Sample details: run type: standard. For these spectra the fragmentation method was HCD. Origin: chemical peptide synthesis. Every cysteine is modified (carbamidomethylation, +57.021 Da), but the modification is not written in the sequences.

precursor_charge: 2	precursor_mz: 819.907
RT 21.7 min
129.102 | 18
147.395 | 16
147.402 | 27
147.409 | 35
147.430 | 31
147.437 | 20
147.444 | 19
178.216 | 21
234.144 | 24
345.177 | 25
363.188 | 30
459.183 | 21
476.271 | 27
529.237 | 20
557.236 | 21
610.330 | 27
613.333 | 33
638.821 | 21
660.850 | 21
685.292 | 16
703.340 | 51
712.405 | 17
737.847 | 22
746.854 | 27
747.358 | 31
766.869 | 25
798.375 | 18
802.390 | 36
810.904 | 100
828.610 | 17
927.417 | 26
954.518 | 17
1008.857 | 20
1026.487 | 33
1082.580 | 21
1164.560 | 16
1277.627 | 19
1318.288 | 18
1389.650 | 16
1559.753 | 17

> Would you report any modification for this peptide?
No.

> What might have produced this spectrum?
SGSSTHQLEVHIESK - almost certain, 99%

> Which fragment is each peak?
y2+ 234.144
y3+ 363.188
y4+ 476.271
y5+ 613.333
y6+ 712.405
y8+ 954.518
y9+ 1082.580
y10++ 610.330
y11++ 660.850
b6+ 557.236
b7+ 685.292
b8+ 798.375
b9+ 927.417
b10+ 1026.487
b12++ 638.821
b13++ 703.340
b14++ 746.854
y1-H2O+ 129.102
y3-H2O+ 345.177
b14-H2O++ 737.847
a6+ 529.237
prec-H2O++ 810.904
b14++ isotope 747.358

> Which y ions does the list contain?
y2, y3, y4, y5, y6, y8, y9, y10 and y11.

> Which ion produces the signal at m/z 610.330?
The ion y10++ gives the peak at m/z 610.330; it corresponds to the last 10 residues (HQLEVHIESK), charge 2+.

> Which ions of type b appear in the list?
b6, b7, b8, b9, b10, b12, b13 and b14.

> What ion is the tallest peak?
m/z 810.904: prec-H2O++, the whole peptide after loss of water.